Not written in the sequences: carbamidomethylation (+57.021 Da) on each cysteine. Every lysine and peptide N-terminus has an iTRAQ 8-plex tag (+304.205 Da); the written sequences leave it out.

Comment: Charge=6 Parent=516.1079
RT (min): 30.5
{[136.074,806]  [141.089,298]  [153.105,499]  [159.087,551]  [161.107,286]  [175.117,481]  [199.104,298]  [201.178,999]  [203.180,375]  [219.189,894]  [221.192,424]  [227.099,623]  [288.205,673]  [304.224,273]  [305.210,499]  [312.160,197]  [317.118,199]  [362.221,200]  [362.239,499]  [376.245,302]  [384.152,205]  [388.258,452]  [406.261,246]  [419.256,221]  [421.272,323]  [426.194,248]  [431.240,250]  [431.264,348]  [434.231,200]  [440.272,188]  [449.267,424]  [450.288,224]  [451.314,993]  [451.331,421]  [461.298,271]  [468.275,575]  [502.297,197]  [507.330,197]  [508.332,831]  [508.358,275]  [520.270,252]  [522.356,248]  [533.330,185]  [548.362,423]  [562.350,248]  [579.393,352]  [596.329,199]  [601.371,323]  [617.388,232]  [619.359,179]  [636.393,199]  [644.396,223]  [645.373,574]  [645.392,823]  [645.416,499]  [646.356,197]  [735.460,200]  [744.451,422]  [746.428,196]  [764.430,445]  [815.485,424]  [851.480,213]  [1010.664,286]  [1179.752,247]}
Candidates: {"GSPVVAVGEDGQTWQTDVPEVQGK": "90%"}
Molecular formula: C121[13C]14H215N35[15N]2O45; Precursor mass error: -1.5 ppm; Intensity explained: 19%; Neutral mass: 3090.604 Da; Order not shown by the fragments: G1-S2, P3-V5, V7-E20
Assignments:
* 305.210 = whole tag
* 421.272 = a2
* 449.267 = b2
* 451.314 = y1
* 508.332 = y2
* 619.359 = y3-NH3
* 636.393 = y3
* 735.460 = y4
* 744.451 = b5
* 815.485 = b6

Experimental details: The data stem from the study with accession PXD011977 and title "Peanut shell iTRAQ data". Sample origin: Arachis hypogaea. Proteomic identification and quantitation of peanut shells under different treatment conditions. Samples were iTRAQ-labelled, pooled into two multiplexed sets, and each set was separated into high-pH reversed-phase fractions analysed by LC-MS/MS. The sample: run type: fraction series; material: shell; extract: high-pH reversed-phase peptide fraction; itraq channels: mixed treatment conditions. The sample was digested using trypsin. Measurements were performed with TripleTOF 5600 as the instrument.